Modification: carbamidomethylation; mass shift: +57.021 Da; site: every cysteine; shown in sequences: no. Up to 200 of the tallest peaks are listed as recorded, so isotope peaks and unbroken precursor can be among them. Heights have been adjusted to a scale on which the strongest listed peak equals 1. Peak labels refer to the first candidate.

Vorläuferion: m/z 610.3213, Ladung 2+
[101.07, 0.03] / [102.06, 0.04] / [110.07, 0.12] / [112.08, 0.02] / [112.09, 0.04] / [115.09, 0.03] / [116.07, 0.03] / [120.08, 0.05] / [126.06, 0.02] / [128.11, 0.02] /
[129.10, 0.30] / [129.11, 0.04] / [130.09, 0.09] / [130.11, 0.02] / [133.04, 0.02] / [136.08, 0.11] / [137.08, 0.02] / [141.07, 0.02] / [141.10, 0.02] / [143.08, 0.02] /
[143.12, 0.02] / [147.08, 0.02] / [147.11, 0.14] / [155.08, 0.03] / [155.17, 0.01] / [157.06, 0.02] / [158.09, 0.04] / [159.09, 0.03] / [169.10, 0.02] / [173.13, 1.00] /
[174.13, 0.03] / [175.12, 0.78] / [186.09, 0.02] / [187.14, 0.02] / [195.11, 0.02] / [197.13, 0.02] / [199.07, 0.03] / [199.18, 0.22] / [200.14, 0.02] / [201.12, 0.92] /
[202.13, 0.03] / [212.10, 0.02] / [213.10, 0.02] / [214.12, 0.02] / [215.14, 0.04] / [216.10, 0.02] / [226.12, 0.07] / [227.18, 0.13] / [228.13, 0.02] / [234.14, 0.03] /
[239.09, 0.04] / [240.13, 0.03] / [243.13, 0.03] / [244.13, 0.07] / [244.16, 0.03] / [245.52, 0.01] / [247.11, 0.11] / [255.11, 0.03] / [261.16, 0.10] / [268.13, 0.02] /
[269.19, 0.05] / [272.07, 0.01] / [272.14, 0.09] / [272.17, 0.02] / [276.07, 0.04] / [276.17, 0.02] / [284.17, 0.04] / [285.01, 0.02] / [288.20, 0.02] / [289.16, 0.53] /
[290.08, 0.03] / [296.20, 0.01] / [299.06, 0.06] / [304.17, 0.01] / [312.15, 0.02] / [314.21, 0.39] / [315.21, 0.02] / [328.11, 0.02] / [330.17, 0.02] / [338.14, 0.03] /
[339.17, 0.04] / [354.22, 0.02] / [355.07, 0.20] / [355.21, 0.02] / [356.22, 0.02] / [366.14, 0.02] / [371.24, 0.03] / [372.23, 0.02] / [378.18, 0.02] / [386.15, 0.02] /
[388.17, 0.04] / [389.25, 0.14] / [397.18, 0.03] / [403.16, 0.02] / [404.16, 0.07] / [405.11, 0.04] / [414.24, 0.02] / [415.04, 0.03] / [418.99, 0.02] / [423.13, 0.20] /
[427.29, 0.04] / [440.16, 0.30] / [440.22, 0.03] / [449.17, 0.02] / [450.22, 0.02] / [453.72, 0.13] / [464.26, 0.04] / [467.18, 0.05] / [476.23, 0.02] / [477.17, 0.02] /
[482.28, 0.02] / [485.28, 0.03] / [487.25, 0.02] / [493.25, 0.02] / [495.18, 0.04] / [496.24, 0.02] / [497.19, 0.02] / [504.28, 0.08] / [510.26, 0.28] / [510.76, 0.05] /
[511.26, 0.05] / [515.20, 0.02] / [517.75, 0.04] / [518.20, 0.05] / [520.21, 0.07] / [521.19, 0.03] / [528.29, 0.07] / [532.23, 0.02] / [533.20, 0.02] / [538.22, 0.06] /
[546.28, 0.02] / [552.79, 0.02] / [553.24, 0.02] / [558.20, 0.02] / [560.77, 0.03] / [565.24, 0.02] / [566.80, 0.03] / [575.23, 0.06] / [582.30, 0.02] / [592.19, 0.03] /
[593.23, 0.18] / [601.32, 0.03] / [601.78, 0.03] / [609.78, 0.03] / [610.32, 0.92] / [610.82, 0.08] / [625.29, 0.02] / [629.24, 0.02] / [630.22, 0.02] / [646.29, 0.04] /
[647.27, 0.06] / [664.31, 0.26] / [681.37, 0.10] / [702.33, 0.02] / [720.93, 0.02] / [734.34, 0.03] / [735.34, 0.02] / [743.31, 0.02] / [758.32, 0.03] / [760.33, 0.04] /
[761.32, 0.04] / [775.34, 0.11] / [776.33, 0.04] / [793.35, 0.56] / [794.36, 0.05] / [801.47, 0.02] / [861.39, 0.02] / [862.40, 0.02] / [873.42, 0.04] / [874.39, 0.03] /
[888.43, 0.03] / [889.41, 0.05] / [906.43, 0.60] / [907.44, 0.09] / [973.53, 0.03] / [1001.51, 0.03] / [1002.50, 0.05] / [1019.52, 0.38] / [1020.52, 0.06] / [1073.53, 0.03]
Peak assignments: y1 +K = 147.11, y2 +N = 261.16, y3 +K = 389.25, y4 +D = 504.28, y5 +C = 664.31, y6 +E = 793.35, y6++ = 397.18, y7 +L = 906.43, y7++ = 453.72, y8 +L = 1019.52, y8++ = 510.26, y9++ +L = 566.80, b2 +SL = 201.12, b3 +L = 314.21, b4 +L = 427.29, b9 = 1073.53, y1-H2O = 129.10, y1-NH3 = 130.09, y2-NH3 = 244.13, y3-H2O = 371.24, y3-NH3 = 372.23, y4-NH3 = 487.25, y5-H2O = 646.29, y6-H2O = 775.34, y6-NH3 = 776.33, y6-H2O++ = 388.17, y7-H2O = 888.43, y7-NH3 = 889.41, y8-H2O = 1001.51, y8-NH3 = 1002.50, b3-H2O = 296.20, a2 = 173.13, p-H2O++ = 601.32, internal-LL-CO = 199.18, internal-LE-CO = 215.14, internal-LL = 227.18, internal-LE = 243.13, internal-EC-H2O = 272.07, internal-CD = 276.07, internal-EC = 290.08, internal-LLE = 356.22, internal-LEC = 403.16, internal-CDK = 404.16, internal-ECD = 405.11, internal-ECDK = 533.20, imm. E = 102.06, imm. C(cam) = 133.04, y1-H2O 13C = 130.11, a2 13C = 174.13, b2 13C = 202.13, b3 13C = 315.21, y8++ 13C = 510.76, y8++ 13C2 = 511.26, y6 13C = 794.36, y7 13C = 907.44, y8 13C = 1020.52
Best candidate: SLLLECDKNK
ID confidence: 99%
Modified residues: only the fixed ones; Elemental formula: C51H90N14O18S; Theoretical neutral mass: 1218.6278 Da; Error: +0.2 ppm; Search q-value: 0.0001; From protein: Unconventional myosin-VIIb (Myo7b, Q99MZ6); Protein positions: 1974-1983; Protein's organism: Mus musculus; Measured neutral mass: 1218.628 Da; Order not fixed by the main ion series: none

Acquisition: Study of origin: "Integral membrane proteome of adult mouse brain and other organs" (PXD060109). The sample originates from Mus musculus. Sample details: genotype: wild type; material: kidney; extract: integral membrane fraction (carbonate-extracted); time: adult. Peptides were produced with trypsin as the protease.